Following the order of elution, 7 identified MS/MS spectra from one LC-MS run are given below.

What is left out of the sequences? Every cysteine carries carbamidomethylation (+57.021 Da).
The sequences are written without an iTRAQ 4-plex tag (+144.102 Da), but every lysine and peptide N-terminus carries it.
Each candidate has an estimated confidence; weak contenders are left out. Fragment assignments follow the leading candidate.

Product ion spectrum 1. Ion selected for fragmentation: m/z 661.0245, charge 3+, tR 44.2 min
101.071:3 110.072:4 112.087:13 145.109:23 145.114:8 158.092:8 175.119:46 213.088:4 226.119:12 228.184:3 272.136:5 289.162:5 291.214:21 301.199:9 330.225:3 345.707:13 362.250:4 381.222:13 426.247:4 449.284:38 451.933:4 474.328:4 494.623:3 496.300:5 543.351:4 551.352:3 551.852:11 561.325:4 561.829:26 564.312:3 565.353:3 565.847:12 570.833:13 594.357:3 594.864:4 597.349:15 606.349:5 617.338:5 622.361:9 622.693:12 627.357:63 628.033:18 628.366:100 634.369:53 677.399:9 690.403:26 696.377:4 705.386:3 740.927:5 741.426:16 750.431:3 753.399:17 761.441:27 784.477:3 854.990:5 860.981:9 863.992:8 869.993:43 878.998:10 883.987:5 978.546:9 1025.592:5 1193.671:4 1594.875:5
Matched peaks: imm Q = 101.071 | imm R-NH3 = 112.087 | whole tag = 145.109 | y1-NH3+ = 158.092 | y1+ = 175.119 | int(PQ) = 226.119 | y2-NH3+ = 272.136 | y2+ = 289.162 | int(KG) = 330.225 | b4++ = 345.707 | b5++ = 381.222 | b2+ = 474.328 | b3-H2O+ = 543.351 | y9-H3PO4++ = 561.829 | b7++ = 565.847 | b8++ = 594.357 | b8++ 13C = 594.864 | y10-H3PO4++ = 597.349 | y5+ = 627.357 | precursor-H3PO4+++ = 628.366 | b10-H3PO4++ = 677.399 | b4+ = 690.403 | y6-H3PO4+ = 696.377 | y12-H3PO4++ = 705.386 | b11-H3PO4++ = 741.426 | y7-H3PO4+ = 753.399 | b5+ = 761.441 | b13-H3PO4++ = 854.990 | y8-H3PO4+ = 1025.592
Proposed sequence: GKSEAPKGS[Phospho]PQINR
Conf.: 99%
Molecular formula: C73[13C]9H142N24[15N]3O27P
Precursor mass error: -0.1 ppm
Bond coverage: 8 of 13
Protein: Transmembrane and coiled-coil domains protein 1 (Tmcc1, Q69ZZ6)
Taxon: Mus musculus
Order not fixed by the main ion series: G1-K2, S3-E4, P6-K7, P10-I12

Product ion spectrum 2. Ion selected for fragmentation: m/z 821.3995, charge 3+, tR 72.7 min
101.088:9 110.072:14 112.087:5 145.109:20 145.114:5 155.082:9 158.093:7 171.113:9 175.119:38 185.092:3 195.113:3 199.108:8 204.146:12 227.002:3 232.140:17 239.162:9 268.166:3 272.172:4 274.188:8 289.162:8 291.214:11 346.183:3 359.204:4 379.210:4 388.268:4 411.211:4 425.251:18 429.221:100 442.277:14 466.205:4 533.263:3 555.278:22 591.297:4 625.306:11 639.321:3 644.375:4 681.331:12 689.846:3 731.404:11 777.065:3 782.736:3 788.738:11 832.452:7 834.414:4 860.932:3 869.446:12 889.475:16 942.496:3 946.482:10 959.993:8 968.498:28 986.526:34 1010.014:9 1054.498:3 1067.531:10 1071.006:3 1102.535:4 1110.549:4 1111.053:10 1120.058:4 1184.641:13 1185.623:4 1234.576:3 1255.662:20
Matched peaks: imm R-NH3 = 112.087 | whole tag = 145.109 | int(PG) = 155.082 | y1-NH3+ = 158.093 | int(GL) = 171.113 | y1+ = 175.119 | int(PT) = 199.108 | a1+ = 204.146 | b1+ = 232.140 | int(PGL) = 268.166 | b2+ = 346.183 | y4-NH3+ = 425.251 | b3-H3PO4+ = 429.221 | y4+ = 442.277 | b9-H3PO4++ = 555.278 | b11-H3PO4++ = 639.321 | y6+ = 644.375 | int(PTPRND) = 681.331 | b12-H3PO4++ = 689.846 | y7+ = 731.404 | precursor-H3PO4+++ = 788.738 | y8+ = 832.452 | y17++ = 869.446 | y9+ = 889.475 | y19-NH3++ = 959.993 | y19++ = 968.498 | y10+ = 986.526 | y20-H3PO4++ = 1010.014 | y13+ = 1255.662
Proposed sequence: SNT[Phospho]PTPRNDAPTPGTSTTPGLR
Conf.: 99%
Molecular formula: C96[13C]3H165N31[15N]O39P
Precursor mass error: +1.9 ppm
Bond coverage: 12 of 21
Protein: Transducin-like enhancer protein 3 (Tle3, Q08122)
Taxon: Mus musculus
Order not fixed by the main ion series: P4-T5, P6-D9, A10-T12, P19-L21

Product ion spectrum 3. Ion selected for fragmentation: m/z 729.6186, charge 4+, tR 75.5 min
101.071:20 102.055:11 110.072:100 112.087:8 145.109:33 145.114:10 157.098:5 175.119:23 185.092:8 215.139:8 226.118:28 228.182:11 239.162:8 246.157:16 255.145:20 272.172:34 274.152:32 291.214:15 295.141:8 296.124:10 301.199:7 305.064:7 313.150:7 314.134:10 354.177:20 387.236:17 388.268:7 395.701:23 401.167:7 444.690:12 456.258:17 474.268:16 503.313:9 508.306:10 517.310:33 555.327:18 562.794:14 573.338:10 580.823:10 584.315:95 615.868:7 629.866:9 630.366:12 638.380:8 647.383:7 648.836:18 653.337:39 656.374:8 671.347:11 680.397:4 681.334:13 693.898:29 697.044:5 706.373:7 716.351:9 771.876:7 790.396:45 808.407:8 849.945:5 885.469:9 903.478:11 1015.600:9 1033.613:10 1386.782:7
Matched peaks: imm Q = 101.071 | imm E = 102.055 | imm H = 110.072 | imm R-NH3 = 112.087 | whole tag = 145.109 | int(PS-CO) = 157.098 | y1+ = 175.119 | int(PS) = 185.092 | int(PQ) = 226.118 | a1+ = 246.157 | y2-NH3+ = 255.145 | y2+ = 272.172 | b1+ = 274.152 | int(QPS-H2O) = 295.141 | int(PSE-H2O) = 296.124 | int(HS[Phospho]) = 305.064 | int(QPS) = 313.150 | int(PSE) = 314.134 | int(PQQ) = 354.177 | b2+ = 387.236 | y7-H3PO4++ = 395.701 | int(PSES) = 401.167 | y7++ = 444.690 | b3-H2O+ = 456.258 | b3+ = 474.268 | b7-H2O++ = 508.306 | b7++ = 517.310 | b4-H2O+ = 555.327 | b4+ = 573.338 | y5+ = 584.315 | b9++ = 629.866 | b9++ 13C = 630.366 | y6-H3PO4+ = 653.337 | b5-H2O+ = 656.374 | b10++ = 693.898 | y13-H3PO4++ = 716.351 | y7-H3PO4+ = 790.396 | b14-NH3++ = 885.469 | y8-H3PO4+ = 903.478 | b7-H2O+ = 1015.600 | b7+ = 1033.613 | b10+ = 1386.782
Proposed sequence: ELSVTSKPQQPSESQLHS[Phospho]PSQPR
Conf.: 99%
Molecular formula: C115[13C]6H200N35[15N]2O44P
Precursor mass error: +0.8 ppm
Bond coverage: 11 of 22
Protein: Transcription termination factor 2 (Ttf2, Q5NC05)
Taxon: Mus musculus
Order not fixed by the main ion series: T5-K7, P8-Q9, P11-L16, H17-S18, P19-Q21

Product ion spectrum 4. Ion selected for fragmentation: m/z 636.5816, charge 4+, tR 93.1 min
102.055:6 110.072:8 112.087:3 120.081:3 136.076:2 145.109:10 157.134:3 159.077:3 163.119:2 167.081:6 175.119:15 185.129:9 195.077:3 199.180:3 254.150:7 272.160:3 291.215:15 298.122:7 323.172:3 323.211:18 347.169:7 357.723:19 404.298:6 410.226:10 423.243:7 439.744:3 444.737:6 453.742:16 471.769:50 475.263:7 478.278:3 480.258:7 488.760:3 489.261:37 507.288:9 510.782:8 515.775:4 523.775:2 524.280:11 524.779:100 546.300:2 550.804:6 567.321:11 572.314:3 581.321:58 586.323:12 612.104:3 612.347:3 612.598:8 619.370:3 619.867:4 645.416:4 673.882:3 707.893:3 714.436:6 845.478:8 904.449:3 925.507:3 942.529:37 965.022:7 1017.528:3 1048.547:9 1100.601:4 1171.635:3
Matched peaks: imm E = 102.055 | imm R-NH3 = 112.087 | whole tag = 145.109 | int(AL-CO) = 157.134 | int(SA) = 159.077 | y1+ = 175.119 | int(AL) = 185.129 | int(LAS-H2O) = 254.150 | int(LAS) = 272.160 | y4++ = 323.211 | b2+ = 347.169 | y5-H3PO4++ = 357.723 | b5++ = 410.226 | y6-H3PO4++ = 423.243 | b6-H2O++ = 444.737 | b6++ = 453.742 | y7-H3PO4++ = 471.769 | b7-H2O++ = 480.258 | b7++ = 489.261 | y8-H3PO4++ = 507.288 | b8-H2O++ = 515.775 | b8++ = 524.779 | y9-H3PO4++ = 550.804 | b9-H2O++ = 572.314 | b9++ = 581.321 | y10-H3PO4++ = 586.323 | y4+ = 645.416 | b12-H2O++ = 707.893 | y5-H3PO4+ = 714.436 | y6-H3PO4+ = 845.478 | y7-H3PO4+ = 942.529 | b8+ = 1048.547 | y9-H3PO4+ = 1100.601 | y10-H3PO4+ = 1171.635
Proposed sequence: SDAKESAALLASAPMS[Phospho]PTKR
Conf.: 90%
Molecular formula: C97[13C]9H184N28[15N]3O36PS
Precursor mass error: -8.6 ppm
Bond coverage: 8 of 19
Protein: Sodium channel modifier 1 (Scnm1, Q8K136)
Taxon: Mus musculus
Order not fixed by the main ion series: S1-D2, A3-E5, L10-S16, P17-K19

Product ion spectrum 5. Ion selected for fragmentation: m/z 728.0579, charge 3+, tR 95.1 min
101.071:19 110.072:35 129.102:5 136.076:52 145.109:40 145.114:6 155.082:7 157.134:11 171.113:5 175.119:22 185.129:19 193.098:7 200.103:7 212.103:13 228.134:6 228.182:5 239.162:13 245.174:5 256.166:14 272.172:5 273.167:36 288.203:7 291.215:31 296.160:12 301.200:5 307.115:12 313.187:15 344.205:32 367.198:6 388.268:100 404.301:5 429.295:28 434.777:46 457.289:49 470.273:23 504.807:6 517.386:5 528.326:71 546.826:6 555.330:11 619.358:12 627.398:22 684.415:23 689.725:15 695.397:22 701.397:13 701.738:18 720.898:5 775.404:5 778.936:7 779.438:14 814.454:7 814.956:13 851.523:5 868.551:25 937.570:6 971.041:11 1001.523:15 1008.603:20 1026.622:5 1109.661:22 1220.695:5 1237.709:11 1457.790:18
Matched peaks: imm Q = 101.071 | imm Y = 136.076 | whole tag = 145.109 | int(AL-CO) = 157.134 | int(AV) = 171.113 | int(AL) = 185.129 | int(PN) = 212.103 | int(AVG) = 228.134 | a1+ = 245.174 | int(ALA) = 256.166 | b1+ = 273.167 | y1+ = 291.215 | b2+ = 344.205 | y2+ = 388.268 | a3+ = 429.295 | y6++ = 434.777 | b3+ = 457.289 | y8-H3PO4++ = 504.807 | b4+ = 528.326 | y9-H3PO4++ = 555.330 | y10-H3PO4++ = 619.358 | b5+ = 627.398 | b6+ = 684.415 | precursor-H3PO4+++ = 695.397 | y13-H3PO4++ = 778.936 | y14-H3PO4++ = 814.454 | y14-H3PO4++ 13C = 814.956 | y6-NH3+ = 851.523 | y6+ = 868.551 | y7-H3PO4+ = 937.570 | y8-H3PO4+ = 1008.603 | y9-H3PO4+ = 1109.661 | y10-H3PO4+ = 1237.709 | y12-H3PO4+ = 1457.790
Proposed sequence: QALAVGYQTAS[Phospho]PNRIPK
Conf.: 98%
Molecular formula: C88[13C]6H157N26[15N]2O29P
Precursor mass error: -1.5 ppm
Bond coverage: 9 of 16
Protein: YEATS domain-containing protein 2 (Yeats2, Q3TUF7)
Taxon: Mus musculus
Order not fixed by the main ion series: Y7-S11, P12-I15

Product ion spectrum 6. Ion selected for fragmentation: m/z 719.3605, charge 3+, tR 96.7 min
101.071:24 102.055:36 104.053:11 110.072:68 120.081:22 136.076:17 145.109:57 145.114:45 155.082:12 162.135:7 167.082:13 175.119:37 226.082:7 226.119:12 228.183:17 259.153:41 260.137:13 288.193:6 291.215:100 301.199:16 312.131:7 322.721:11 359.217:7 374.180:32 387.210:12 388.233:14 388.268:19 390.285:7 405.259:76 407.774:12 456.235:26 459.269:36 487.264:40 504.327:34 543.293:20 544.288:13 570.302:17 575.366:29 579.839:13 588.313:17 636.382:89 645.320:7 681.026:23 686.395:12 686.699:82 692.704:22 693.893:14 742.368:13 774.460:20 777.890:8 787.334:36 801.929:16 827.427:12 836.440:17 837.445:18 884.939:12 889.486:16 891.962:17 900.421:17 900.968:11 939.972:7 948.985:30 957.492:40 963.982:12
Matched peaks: imm Q = 101.071 | imm E = 102.055 | whole tag = 145.109 | b1+ = 259.153 | y1+ = 291.215 | a2+ = 359.217 | b2+ = 387.210 | y2-NH3+ = 388.233 | y2+ = 405.259 | b3-H3PO4+ = 456.235 | y3+ = 504.327 | y4+ = 575.366 | y9++ = 579.839 | y10++ = 636.382 | y5-NH3+ = 686.395 | precursor-H3PO4+++ = 686.699 | y11++ = 693.893 | b12-H3PO4++ = 742.368 | y6+ = 774.460 | b13-H3PO4++ = 777.890 | b6-H3PO4+ = 787.334 | y13++ = 801.929 | b14-H3PO4++ = 827.427 | y14-H3PO4++ = 836.440 | y7+ = 889.486 | b7-H3PO4+ = 900.421
Proposed sequence: NQS[Phospho]SEDILRDAQAVNK
Conf.: 90%
Other possibilities: NQSS[Phospho]EDILRDAQAVNK 5%
Molecular formula: C80[13C]6H147N26[15N]2O34P
Precursor mass error: +3.8 ppm
Bond coverage: 12 of 15
Order not fixed by the main ion series: S4-E5, L8-R9, A11-Q12

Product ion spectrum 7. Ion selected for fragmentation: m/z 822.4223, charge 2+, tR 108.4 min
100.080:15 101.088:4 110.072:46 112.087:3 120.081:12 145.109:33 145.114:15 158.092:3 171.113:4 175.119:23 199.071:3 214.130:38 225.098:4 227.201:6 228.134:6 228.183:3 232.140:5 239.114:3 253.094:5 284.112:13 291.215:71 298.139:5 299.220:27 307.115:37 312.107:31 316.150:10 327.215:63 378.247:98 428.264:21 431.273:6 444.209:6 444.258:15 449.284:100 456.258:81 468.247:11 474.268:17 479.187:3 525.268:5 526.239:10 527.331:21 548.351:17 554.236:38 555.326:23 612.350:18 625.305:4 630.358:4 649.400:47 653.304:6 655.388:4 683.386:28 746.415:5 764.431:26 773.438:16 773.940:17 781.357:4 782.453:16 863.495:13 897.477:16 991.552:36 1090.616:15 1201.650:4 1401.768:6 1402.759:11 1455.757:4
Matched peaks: whole tag = 145.109 | int(AV) = 171.113 | int(VGA) = 228.134 | a1+ = 284.112 | y1+ = 291.215 | int(VDT-H2O) = 298.139 | b1+ = 312.107 | int(VDT) = 316.150 | b2-H3PO4+ = 327.215 | y2+ = 378.247 | y3-H2O+ = 431.273 | y3+ = 449.284 | b3-H3PO4+ = 456.258 | a3+ = 526.239 | y4+ = 548.351 | b3+ = 554.236 | b4-H3PO4+ = 555.326 | b5-H3PO4+ = 612.350 | a4+ = 625.305 | y5+ = 649.400 | b4+ = 653.304 | b6-H3PO4+ = 683.386 | y6-H2O+ = 746.415 | y6+ = 764.431 | precursor-H3PO4++ = 773.438 | precursor-H3PO4++ 13C = 773.940 | b6+ = 781.357 | b7-H3PO4+ = 782.453 | y7+ = 863.495 | b8-H3PO4+ = 897.477 | y9+ = 991.552 | y10+ = 1090.616 | y11-H2O+ = 1201.650
Proposed sequence: S[Phospho]LEVGAVDTVASK
Conf.: 90%
Molecular formula: C62[13C]6H119N16[15N]2O26P
Precursor mass error: -7.4 ppm
Bond coverage: 10 of 12
Protein: UBX domain-containing protein 10 (Ubxn10, Q8BG34)
Taxon: Mus musculus
Order not fixed by the main ion series: L2-E3, G5-A6

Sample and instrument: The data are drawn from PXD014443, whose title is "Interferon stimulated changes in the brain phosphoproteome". The sample was taken from Mus musculus. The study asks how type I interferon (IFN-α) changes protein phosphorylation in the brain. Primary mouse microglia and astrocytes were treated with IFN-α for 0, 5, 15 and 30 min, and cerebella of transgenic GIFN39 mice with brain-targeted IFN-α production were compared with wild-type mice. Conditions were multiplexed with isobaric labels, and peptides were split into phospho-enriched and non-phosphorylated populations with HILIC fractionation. Sample details: material: primary astrocytes; extract: singly phosphorylated peptides; fraction: 2. The digesting enzyme was trypsin. The mass spectrometer was Q Exactive.